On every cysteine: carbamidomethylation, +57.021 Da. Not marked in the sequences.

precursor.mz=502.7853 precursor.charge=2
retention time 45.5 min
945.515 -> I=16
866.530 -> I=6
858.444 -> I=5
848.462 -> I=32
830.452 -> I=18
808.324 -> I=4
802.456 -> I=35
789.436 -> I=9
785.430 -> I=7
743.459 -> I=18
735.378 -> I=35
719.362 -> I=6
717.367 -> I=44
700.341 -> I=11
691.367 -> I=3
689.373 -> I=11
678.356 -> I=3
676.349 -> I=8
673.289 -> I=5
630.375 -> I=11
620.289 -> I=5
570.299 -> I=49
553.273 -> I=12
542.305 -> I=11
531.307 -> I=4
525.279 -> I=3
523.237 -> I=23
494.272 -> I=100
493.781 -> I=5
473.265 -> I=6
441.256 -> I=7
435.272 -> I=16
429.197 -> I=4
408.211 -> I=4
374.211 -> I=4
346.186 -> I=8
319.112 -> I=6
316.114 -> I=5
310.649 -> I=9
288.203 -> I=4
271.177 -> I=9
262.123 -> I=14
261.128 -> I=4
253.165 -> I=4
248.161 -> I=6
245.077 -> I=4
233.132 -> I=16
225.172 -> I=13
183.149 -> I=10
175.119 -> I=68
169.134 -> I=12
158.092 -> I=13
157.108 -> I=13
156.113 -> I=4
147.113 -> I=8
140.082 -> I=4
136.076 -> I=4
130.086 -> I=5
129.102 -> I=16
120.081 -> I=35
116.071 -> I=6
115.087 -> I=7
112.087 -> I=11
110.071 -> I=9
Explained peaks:
| m/z | ion |
|---|---|
| 175.119 | y1 |
| 288.203 | y2 |
| 435.272 | y3 |
| 678.356 | y5 |
| 735.378 | y6 |
| 848.462 | y7 |
| 441.256 | b4 |
| 570.299 | b5 |
| 717.367 | b6 |
| 830.452 | b7 |
| 157.108 | y1-H2O |
| 158.092 | y1-NH3 |
| 271.177 | y2-NH3 |
| 253.165 | b2-NH3 |
| 553.273 | b5-NH3 |
| 700.341 | b6-NH3 |
| 542.305 | a5 |
| 689.373 | a6 |
| 802.456 | a7 |
| 493.781 | precursor-H2O^2 |
| 494.272 | precursor-NH3^2 |
| 112.087 | Imm-R-NH3 |
| 120.081 | Imm-F |
Putative peptide: RIGNEFIR (0.99)
Precursor mass error: -0.3 ppm
Backbone bonds with an ion: 7 of 7
From protein: GMP synthase [glutamine-hydrolyzing] (guaA, A0A857DLK2)
Taxon: Dehalobacter restrictus
Order not fixed by the main ion series: none
Looks chimeric with: NRHDPVIDEALTK (3+), giving y1 147.113, y2 248.161, b3 408.211, b4 523.237, b5 620.289, y6 676.349, b6 719.362, y7 789.436

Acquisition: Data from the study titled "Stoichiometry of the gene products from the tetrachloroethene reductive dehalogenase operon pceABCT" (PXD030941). This one is from Dehalobacter restrictus. Enzyme: trypsin. Acquisition details: instrument Orbitrap Exploris 480, fragmentation HCD.